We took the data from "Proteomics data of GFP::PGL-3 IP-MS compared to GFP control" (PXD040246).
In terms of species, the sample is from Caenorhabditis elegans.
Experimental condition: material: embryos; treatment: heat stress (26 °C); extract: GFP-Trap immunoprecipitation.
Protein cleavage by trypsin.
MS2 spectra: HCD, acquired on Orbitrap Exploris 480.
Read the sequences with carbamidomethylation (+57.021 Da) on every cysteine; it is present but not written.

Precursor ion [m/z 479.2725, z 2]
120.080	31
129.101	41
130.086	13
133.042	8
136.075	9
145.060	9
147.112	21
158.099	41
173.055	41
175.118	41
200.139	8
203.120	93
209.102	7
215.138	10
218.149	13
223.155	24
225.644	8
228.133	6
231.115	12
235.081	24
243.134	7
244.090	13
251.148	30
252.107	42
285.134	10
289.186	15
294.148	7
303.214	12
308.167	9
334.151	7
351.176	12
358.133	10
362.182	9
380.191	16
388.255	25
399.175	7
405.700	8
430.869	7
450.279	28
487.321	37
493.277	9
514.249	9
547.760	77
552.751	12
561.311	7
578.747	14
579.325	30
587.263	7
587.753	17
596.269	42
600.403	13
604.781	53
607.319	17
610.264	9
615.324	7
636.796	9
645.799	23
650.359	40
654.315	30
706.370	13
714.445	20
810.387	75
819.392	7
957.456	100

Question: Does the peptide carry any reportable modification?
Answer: No reportable modification.

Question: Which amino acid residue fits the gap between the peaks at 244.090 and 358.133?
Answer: The spacing comes out at 114.043. That corresponds to asparagine (N), residue mass 114.043.

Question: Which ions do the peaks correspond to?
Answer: 129.101 (y1-H2O+) | 130.086 (y1-NH3+) | 145.060 (a2+) | 147.112 (y1+) | 173.055 (b2+) | 200.139 (y2-H2O+) | 218.149 (y2+) | 244.090 (b3+) | 289.186 (y3+) | 358.133 (b4+) | 388.255 (y4+) | 487.321 (y5+) | 600.403 (y6+) | 714.445 (y7+)

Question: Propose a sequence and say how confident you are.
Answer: DGANIVVAAK - 99%